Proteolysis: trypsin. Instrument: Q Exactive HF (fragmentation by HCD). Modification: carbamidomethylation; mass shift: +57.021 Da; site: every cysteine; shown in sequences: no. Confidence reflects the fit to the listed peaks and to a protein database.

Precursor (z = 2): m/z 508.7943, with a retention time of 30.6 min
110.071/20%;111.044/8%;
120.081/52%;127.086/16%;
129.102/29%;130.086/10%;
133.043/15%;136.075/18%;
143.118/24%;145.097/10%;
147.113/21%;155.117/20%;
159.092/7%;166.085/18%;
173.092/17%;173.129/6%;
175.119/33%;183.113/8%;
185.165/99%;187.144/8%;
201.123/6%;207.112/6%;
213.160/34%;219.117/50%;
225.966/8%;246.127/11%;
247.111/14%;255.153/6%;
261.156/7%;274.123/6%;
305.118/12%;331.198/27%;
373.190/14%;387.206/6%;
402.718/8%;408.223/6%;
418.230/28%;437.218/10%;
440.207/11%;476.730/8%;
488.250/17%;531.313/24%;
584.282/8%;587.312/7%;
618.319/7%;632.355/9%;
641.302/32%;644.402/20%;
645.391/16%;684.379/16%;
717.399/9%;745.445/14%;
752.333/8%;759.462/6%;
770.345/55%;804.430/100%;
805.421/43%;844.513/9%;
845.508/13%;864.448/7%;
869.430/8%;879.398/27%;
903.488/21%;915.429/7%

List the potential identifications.
IVCLLSPSK
Estimated confidence: very high, 99%

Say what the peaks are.
| m/z | ion |
|---|---|
| 804.43 | y7+ |
| 185.17 | a2+ |
| 213.16 | b2+ |
| 129.10 | y1-H2O+ |
| 418.23 | y4+ |
| 331.20 | y3+ |
| 531.31 | y5+ |
| 147.11 | y1+ |
| 644.40 | y6+ |
| 133.04 | Imm-C(cam) |
| 373.19 | b3+ |
| 130.09 | y1-NH3+ |
| 402.72 | y7++ |
| 387.21 | internal CLL |
Apparently also in the isolation window: M[Oxidation]VEGFFDR (2+, m/z 508.73): y1+ 175.12, b2+ 247.11, y3+ 437.22, y4+ 584.28, y5+ 641.30, y6+ 770.35